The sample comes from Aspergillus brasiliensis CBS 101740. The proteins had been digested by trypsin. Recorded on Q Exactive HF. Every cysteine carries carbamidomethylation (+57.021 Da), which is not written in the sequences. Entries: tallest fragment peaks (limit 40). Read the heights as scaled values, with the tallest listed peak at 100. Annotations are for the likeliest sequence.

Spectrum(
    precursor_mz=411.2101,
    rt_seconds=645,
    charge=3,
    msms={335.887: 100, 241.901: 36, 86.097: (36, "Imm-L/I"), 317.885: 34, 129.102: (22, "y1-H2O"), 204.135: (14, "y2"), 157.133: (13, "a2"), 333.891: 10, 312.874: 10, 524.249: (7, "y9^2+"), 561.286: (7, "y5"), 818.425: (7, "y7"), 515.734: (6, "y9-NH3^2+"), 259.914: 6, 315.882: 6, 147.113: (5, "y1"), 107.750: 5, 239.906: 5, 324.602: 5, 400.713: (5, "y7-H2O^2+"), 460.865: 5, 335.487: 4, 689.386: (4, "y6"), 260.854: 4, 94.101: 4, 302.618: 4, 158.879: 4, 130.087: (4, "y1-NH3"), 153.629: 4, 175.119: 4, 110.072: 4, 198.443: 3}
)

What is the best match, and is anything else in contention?
LANDEKDLEGK
Est. probability: 99%

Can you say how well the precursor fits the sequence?
Theoretical m/z = 411.2103, thus error = -0.6 ppm.

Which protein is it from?
Elongation factor 2 (ASPBRDRAFT_400991, A0A1L9UWY7), residues 296 to 306.